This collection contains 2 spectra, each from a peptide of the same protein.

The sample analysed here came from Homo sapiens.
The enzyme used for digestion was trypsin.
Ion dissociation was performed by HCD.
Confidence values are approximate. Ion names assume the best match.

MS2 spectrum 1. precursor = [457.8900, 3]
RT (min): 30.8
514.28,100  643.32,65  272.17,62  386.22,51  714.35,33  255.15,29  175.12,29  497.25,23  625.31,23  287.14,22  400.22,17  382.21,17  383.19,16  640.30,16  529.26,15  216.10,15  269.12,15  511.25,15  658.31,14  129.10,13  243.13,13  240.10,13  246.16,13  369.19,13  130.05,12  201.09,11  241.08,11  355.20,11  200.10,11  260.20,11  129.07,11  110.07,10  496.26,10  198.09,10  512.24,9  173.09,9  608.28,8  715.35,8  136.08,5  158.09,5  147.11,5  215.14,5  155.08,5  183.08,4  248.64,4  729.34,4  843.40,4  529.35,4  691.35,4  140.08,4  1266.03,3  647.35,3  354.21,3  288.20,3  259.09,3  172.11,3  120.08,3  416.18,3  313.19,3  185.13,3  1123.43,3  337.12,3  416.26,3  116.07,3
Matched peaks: y1 = 175.12, y2 = 272.17, y3 = 386.22, y4 = 514.28, y5 = 643.32, y6 = 714.35, y7 = 843.40, b2 = 216.10, b3 = 287.14, b4 = 400.22, b5 = 529.26, b6 = 658.31, b7 = 729.34, y1-NH3 = 158.09, y2-NH3 = 255.15, y3-NH3 = 369.19, y4-H2O = 496.26, y4-NH3 = 497.25, b2-H2O = 198.09, b3-H2O = 269.12, b4-H2O = 382.21, b4-NH3 = 383.19, b5-H2O = 511.25, b6-H2O = 640.30, internal-EA-CO = 173.09, internal-EA-H2O = 183.08, internal-AL = 185.13, internal-EA = 201.09, internal-LE-CO = 215.14, internal-EE-H2O = 241.08, internal-LE = 243.13, internal-EE = 259.09
Hits:
- QSALEEAQ(deam)QNPR, firm, 99%

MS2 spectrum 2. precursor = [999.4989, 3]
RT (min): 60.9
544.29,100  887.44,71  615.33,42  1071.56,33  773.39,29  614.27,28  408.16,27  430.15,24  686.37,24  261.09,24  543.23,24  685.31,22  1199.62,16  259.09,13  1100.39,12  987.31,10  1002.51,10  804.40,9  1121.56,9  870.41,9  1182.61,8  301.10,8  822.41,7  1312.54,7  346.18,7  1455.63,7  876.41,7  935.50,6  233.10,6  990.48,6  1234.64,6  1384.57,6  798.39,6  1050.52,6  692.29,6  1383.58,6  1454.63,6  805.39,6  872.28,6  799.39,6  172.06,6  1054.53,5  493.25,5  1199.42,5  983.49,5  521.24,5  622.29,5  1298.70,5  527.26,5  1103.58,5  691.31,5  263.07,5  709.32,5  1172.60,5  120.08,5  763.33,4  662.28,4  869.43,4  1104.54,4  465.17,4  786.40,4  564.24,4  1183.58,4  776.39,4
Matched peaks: y4 = 346.18, y6 = 544.29, y7 = 615.33, y8 = 686.37, y9 = 773.39, y10 = 887.44, y12 = 1071.56, y13 = 1199.62, y14 = 1298.70, b2 = 261.09, b3 = 408.16, b4 = 521.24, b5 = 622.29, b6 = 709.32, b7 = 822.41, b8 = 935.50, b9 = 1050.52, b10 = 1121.56, b11 = 1234.64, y6-NH3 = 527.26, y10-H2O = 869.43, y10-NH3 = 870.41, y11-NH3 = 983.49, y12-NH3 = 1054.53, b6-H2O = 691.31, b7-H2O = 804.40, a2 = 233.10, a4 = 493.25, internal-DM(ox) = 263.07, internal-TTDM(ox) = 465.17, imm F = 120.08
Hits:
- MEFITSLLDALTTDM(ox)VQAINSAAPTGGGR, firm, 99%

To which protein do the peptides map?
SPARC-related modular calcium-binding protein 1 (SMOC1, Q9H4F8).

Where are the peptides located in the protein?
QSALEEAQQNPR (232-243), MEFITSLLDALTTDMVQAINSAAPTGGGR (321-349).

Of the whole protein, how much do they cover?
They cover 9% of the protein, 41 of its 434 residues.